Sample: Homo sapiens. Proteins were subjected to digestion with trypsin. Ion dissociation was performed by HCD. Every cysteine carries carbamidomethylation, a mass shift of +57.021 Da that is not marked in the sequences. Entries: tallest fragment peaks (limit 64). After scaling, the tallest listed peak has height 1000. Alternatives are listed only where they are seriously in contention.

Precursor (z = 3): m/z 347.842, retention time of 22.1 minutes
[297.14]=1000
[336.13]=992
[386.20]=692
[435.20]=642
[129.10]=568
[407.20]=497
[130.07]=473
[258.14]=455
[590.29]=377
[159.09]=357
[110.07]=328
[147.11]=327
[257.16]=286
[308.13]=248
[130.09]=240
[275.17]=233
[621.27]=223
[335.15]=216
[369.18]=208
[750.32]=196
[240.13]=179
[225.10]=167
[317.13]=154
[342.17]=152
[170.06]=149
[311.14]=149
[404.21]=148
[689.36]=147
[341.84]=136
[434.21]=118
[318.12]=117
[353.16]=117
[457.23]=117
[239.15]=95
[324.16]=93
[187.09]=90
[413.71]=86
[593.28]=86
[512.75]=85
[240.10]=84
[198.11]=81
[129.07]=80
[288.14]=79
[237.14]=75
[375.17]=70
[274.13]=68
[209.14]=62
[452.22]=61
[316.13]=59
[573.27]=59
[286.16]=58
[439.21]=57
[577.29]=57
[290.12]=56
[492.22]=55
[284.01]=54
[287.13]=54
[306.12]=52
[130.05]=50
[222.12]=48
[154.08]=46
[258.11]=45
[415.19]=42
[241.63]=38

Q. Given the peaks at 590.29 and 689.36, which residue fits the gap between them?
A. The step is 99.07; valine (V) has residue mass 99.07 and matches it.

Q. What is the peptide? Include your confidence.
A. {"QSHVWEQK": "99%"}

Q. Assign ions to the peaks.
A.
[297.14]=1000 [?]
[336.13]=992 [b(3)-17]
[386.20]=692 [y(3)-18]
[435.20]=642 [b(4)-17]
[129.10]=568 [y(1)-18]
[407.20]=497 [?]
[130.07]=473 [?]
[258.14]=455 [y(2)-17]
[590.29]=377 [y(4)]
[159.09]=357 [Imm-W]
[110.07]=328 [Imm-H]
[147.11]=327 [y(1)]
[257.16]=286 [y(2)-18]
[308.13]=248 [?]
[130.09]=240 [y(1)-17]
[275.17]=233 [y(2)]
[621.27]=223 [b(5)-17]
[335.15]=216 [b(3)-18]
[369.18]=208 [?]
[750.32]=196 [b(6)-17]
[240.13]=179 [?]
[225.10]=167 [int(SH)]
[317.13]=154 [?]
[342.17]=152 [precursor-17^3]
[170.06]=149 [?]
[311.14]=149 [b(5)-17^2]
[404.21]=148 [y(3)]
[689.36]=147 [y(5)]
[341.84]=136 [precursor-18^3]
[434.21]=118 [b(4)-18]
[318.12]=117 [?]
[353.16]=117 [b(3)]
[457.23]=117 [y(7)^2]
[239.15]=95 [?]
[324.16]=93 [?]
[187.09]=90 [?]
[413.71]=86 [y(6)^2]
[593.28]=86 [?]
[512.75]=85 [?]
[240.10]=84 [int(EQ-18)]
[198.11]=81 [?]
[129.07]=80 [?]
[288.14]=79 [?]
[237.14]=75 [int(HV)]
[375.17]=70 [b(6)-18^2]
[274.13]=68 [?]
[209.14]=62 [int(HV-28)]
[452.22]=61 [b(4)]
[316.13]=59 [int(WE)]
[573.27]=59 [y(4)-17]
[286.16]=58 [int(VW)]
[439.21]=57 [?]
[577.29]=57 [?]
[290.12]=56 [?]
[492.22]=55 [?]
[284.01]=54 [?]
[287.13]=54 [y(4)-17^2]
[306.12]=52 [?]
[130.05]=50 [?]
[222.12]=48 [?]
[154.08]=46 [?]
[258.11]=45 [int(EQ)]
[415.19]=42 [int(VWE)]
[241.63]=38 [?]

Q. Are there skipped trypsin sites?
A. No.